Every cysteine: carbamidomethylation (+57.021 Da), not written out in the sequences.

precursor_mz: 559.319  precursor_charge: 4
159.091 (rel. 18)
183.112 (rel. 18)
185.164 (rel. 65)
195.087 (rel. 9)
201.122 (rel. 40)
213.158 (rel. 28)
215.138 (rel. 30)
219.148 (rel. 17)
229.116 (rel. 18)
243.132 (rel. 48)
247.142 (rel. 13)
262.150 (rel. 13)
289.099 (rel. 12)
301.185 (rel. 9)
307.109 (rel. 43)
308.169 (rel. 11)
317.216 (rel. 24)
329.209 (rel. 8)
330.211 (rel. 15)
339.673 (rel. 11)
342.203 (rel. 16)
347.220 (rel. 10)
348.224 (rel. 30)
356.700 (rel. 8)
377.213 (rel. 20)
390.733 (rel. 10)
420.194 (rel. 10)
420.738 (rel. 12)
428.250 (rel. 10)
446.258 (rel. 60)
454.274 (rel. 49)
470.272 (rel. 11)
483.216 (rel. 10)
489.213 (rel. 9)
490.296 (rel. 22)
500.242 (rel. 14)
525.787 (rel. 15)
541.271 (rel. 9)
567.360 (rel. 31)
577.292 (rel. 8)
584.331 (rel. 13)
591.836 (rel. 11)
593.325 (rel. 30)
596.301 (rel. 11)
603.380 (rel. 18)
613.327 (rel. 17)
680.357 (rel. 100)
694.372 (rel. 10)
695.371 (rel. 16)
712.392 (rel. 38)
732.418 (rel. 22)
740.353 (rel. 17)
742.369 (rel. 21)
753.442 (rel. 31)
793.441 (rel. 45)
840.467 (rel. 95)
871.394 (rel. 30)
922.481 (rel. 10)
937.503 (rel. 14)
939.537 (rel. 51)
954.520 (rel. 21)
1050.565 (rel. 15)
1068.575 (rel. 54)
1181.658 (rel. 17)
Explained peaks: y3 +GLK at 317.22, y4 +H at 454.27, y5 +L at 567.36, y6 +W at 753.44, y7 +S at 840.47, y7++ at 420.74, y8 +V at 939.54, y8++ at 470.27, y9 +E at 1068.58, y10 +L at 1181.66, b2 +VL at 213.16, b5 +KEN at 584.33, b6 +Q at 712.39, b6++ at 356.70, b8 +LE at 954.52, y9-H2O at 1050.57, y9-H2O++ at 525.79, b6-NH3 at 695.37, a2 at 185.16, internal-HG at 195.09, internal-EV-CO at 201.12, internal-LE-CO at 215.14, internal-EV at 229.12, internal-LE at 243.13, internal-LHG at 308.17, internal-LEV at 342.20, internal-KENQ at 500.24, Imm-W at 159.09
Potential peptides: {"VLKENQLEVLEVSWLHGLK": 0.99}
Mods: none | Theoretical neutral mass: 2233.2471 Da | Share of listed intensity explained: 52% | Backbone bonds with an ion: 12 of 18 | Source protein: Leucine-rich alpha-2-glycoprotein (LRG1, P02750) | Residues: 146-164 | Species: Homo sapiens | Observed mass: 2233.247 Da | Order not shown by the fragments: V1-L2, K3-N5, L7-E8, G17-K19

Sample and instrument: The sample was sourced from Homo sapiens. Sample conditions: material: urine; method: MStern blot, Q Exactive, 75 min gradient, DDA. MS2 fragmentation method: HCD.